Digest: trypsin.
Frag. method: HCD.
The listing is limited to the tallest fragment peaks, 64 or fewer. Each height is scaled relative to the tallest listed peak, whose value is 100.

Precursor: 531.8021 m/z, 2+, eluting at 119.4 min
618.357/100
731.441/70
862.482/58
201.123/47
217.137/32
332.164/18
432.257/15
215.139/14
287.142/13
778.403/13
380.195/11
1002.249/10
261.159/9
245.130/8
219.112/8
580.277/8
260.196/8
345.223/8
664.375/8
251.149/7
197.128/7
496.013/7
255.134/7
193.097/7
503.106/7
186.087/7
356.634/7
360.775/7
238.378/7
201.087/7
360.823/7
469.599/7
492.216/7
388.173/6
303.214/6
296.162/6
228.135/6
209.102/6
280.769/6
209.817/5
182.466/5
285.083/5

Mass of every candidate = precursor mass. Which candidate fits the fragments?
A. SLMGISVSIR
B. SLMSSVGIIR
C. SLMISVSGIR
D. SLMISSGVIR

The answer is C. b and y ion matches: 4 for A, 4 for B, 7 for C and 5 for D.

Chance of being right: 99%
Peaks accounted for:
b2+ 201.123
int LM-CO 217.137
int LM 245.130
b3+ 332.164
y3+ 345.223
y4+ 432.257
y6+ 618.357
y7+ 731.441
y8+ 862.482